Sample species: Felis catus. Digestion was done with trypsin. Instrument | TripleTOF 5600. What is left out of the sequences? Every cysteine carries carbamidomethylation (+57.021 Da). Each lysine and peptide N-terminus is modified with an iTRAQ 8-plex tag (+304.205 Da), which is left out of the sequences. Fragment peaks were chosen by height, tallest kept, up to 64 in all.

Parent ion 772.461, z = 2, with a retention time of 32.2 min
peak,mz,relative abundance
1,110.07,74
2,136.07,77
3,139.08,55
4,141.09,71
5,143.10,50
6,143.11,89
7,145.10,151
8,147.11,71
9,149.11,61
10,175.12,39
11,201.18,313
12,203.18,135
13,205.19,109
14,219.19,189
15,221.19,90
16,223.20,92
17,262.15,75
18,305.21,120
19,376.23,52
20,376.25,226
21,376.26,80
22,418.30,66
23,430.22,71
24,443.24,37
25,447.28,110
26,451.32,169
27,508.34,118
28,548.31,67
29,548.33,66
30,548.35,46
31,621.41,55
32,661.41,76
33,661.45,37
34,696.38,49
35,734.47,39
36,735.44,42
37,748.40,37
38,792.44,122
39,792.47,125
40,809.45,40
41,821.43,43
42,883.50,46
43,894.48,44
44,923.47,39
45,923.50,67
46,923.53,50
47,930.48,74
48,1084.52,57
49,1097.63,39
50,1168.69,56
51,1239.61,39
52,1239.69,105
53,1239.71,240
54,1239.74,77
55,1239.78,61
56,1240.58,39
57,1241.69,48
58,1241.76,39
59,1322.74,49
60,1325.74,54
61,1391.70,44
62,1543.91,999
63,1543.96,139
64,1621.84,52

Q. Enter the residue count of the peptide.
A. A total of 9 residues.

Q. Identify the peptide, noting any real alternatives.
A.
  AATLMMLGK, probability 0.99

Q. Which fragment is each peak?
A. whole tag = 305.21 | b(1) = 376.25 | b(2) = 447.28 | y(1) = 451.32 | y(2) = 508.34 | b(3) = 548.33 | b(4) = 661.41 | y(4)-17 = 735.44 | y(5) = 883.50 | b(6) = 923.50 | y(7) = 1097.63 | p = 1543.91